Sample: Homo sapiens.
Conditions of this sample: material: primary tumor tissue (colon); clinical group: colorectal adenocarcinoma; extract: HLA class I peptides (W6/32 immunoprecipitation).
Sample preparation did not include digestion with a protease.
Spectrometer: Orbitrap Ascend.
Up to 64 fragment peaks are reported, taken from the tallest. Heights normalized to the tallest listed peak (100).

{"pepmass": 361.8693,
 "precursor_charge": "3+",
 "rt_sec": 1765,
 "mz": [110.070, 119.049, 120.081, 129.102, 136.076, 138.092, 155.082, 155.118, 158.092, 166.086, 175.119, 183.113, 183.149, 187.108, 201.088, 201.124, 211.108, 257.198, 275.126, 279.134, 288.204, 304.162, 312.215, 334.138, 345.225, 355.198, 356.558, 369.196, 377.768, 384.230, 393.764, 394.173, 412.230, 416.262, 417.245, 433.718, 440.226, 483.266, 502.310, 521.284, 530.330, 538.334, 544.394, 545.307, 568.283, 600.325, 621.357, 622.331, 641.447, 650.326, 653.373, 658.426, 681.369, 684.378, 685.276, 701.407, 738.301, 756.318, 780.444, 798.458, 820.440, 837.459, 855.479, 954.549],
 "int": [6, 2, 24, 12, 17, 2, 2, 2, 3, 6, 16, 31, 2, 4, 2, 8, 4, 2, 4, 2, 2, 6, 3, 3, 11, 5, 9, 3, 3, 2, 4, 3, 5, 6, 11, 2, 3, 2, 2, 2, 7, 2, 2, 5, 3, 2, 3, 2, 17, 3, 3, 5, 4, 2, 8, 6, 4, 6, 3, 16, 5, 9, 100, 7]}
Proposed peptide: EVGPREAGLR
Est. probability: 0.99
Modifications: none
Molecular formula: C45H78N16O15
Precursor error: +2.6 ppm
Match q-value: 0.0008
Source protein: Vacuolar ATPase assembly protein VMA22 (VMA22, Q96NT0)
Species: Homo sapiens
Precursor neutral mass: 1082.586 Da
Order taken from the database: none
Ion assignments:
int GP 155.082
y1-NH3 158.092
y1 175.119
int EA 201.088
a2 201.124
b2-H2O 211.108
y2 288.204
y3 345.225
y4 416.262
int GPRE 440.226
b5-H2O 521.284
y5 545.307
b6-H2O 650.326
y6-NH3 684.378
y6 701.407
y7-H2O 780.444
y7 798.458
y8 855.479
y9 954.549